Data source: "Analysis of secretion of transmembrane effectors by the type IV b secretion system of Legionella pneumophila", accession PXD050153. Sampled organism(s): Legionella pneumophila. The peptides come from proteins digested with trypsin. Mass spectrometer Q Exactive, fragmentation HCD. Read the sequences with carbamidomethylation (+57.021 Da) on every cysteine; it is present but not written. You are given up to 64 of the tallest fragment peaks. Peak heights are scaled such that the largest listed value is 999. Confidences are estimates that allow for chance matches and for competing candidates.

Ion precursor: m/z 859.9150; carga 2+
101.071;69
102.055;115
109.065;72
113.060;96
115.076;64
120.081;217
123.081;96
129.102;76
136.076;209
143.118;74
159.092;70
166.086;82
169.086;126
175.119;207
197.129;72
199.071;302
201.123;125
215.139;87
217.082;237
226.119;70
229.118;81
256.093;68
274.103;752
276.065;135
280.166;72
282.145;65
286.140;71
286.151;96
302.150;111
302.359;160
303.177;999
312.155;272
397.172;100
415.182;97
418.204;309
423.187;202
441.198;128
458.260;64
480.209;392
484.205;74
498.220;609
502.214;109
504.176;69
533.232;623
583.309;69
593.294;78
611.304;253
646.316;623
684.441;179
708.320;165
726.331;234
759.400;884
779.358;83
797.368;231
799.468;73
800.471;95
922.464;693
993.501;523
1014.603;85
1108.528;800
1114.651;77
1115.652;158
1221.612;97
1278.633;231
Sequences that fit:
1) (pyro)-QLSEGLDAYLLDDQR	99%
Modifications: cyclisation to pyroglutamate on the N-terminus | Mass error: -0.3 ppm | Share of listed intensity explained: 80% | Cleavages seen: 12 of 14 | Observed mass: 1717.815 Da
Assignments: 101.07 = imm Q; 102.06 = imm E; 136.08 = imm Y; 175.12 = y1; 197.13 = a2; 199.07 = int. SE-H2O; 201.12 = int. LS; 217.08 = int. SE; 229.12 = int. LD; 256.09 = int. SEG-H2O; 274.10 = int. SEG; 286.14 = int. GLD; 286.15 = y2-NH3; 303.18 = y2; 312.16 = b3; 415.18 = int. EGLD; 418.20 = y3; 423.19 = b4-H2O; 441.20 = b4; 480.21 = b5-H2O; 498.22 = b5; 533.23 = y4; 583.31 = a6; 593.29 = b6-H2O; 611.30 = b6; 646.32 = y5; 708.32 = b7-H2O; 726.33 = b7; 759.40 = y6; 779.36 = b8-H2O; 797.37 = b8; 922.46 = y7; 993.50 = y8; 1108.53 = y9; 1221.61 = y10; 1278.63 = y11